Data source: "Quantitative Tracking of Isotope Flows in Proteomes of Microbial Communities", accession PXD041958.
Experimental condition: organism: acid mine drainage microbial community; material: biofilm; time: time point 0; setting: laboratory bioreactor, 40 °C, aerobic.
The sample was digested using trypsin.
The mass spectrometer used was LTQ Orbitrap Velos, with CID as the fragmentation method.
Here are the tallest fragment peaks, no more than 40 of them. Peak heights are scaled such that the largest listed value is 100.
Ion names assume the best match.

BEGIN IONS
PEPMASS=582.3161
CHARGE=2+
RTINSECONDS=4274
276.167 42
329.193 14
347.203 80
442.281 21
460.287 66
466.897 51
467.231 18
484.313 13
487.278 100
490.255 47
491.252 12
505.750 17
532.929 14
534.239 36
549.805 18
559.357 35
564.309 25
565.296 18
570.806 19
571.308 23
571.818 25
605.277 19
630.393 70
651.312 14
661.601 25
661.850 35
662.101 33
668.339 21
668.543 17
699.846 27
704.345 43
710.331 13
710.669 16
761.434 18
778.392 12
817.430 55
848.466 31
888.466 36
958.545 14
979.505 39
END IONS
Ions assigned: 276.17 y2, 347.20 y3, 460.29 y4, 559.36 y5, 630.39 y6, 761.43 y7, 848.47 y8, 979.51 y9, 490.26 y9^2, 534.24 b5, 605.28 b6, 704.35 b7, 817.43 b8, 888.47 b9, 329.19 y3-H2O, 442.28 y4-H2O
First choice: IAMSMAVLATR - 99%
Modifications: none
Elemental formula: C49H90N14O14S2
Calculated mass: 1162.6202 Da
Intensity explained: 53%
Bonds covered: 8 of 10
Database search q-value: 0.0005
Precursor neutral mass: 1162.618 Da
Order not fixed by the main ion series: I1-A2, T10-R11